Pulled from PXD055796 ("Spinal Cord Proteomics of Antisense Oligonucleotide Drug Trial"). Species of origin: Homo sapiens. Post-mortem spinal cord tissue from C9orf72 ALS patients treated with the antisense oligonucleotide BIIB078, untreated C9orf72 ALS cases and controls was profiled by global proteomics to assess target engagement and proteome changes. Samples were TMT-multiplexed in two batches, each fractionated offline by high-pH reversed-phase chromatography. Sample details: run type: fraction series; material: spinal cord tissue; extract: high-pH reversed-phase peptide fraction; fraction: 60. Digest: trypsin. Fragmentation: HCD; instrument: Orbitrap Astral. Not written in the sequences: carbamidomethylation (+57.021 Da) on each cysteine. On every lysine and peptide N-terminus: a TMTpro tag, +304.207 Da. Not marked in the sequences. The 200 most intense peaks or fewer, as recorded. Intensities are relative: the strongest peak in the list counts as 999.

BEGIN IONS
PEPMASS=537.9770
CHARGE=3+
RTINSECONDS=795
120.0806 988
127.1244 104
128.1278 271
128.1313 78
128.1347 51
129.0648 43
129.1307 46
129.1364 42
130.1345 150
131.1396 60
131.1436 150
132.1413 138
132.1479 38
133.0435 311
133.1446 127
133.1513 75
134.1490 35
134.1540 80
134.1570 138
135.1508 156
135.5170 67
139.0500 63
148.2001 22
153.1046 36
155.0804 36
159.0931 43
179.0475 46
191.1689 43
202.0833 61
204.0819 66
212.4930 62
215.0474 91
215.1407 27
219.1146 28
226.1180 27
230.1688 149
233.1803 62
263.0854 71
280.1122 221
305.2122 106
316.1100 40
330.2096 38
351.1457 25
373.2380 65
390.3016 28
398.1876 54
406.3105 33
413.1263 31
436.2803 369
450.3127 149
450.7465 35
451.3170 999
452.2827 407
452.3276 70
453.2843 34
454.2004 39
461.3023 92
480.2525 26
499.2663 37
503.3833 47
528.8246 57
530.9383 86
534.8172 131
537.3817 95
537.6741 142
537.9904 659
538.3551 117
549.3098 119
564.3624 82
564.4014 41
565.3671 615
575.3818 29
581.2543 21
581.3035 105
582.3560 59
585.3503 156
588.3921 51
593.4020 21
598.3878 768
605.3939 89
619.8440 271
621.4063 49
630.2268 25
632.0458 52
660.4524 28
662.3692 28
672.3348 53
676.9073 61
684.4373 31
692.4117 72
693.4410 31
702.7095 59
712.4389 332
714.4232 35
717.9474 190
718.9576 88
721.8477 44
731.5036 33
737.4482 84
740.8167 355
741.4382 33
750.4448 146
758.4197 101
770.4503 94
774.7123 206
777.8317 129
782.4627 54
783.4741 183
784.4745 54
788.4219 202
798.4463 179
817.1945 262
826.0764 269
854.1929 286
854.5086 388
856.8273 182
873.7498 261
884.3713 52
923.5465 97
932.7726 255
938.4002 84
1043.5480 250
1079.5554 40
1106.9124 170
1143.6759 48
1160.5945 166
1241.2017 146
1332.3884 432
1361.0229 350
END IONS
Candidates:
1) FLFAACFK - confident, 99%
Modifications: only the fixed ones
Calculated mass: 1610.9140 Da
From protein: Leucine-rich repeat LGI family member 4 (LGI4, Q8N135)
Protein positions: 515-522
Order not fixed by the main ion series: none
Assignments:
120.0806  imm F
127.1244  reporter ion
128.1278  reporter ion
128.1313  reporter ion
128.1347  reporter ion
129.1307  reporter ion
129.1364  reporter ion
130.1345  reporter ion
131.1396  reporter ion
131.1436  reporter ion
132.1413  reporter ion
132.1479  reporter ion
133.0435  imm C(cam)
133.1446  reporter ion
133.1513  reporter ion
134.1490  reporter ion
134.1540  reporter ion
134.1570  reporter ion
135.1508  reporter ion
305.2122  cleaved tag
450.7465  y5(2+)
451.3170  y1
452.2827  b1
453.2843  b1 isotope
565.3671  b2
598.3878  y2
684.4373  a3
712.4389  b3
758.4197  y3
783.4741  b4
784.4745  b4 isotope
854.5086  b5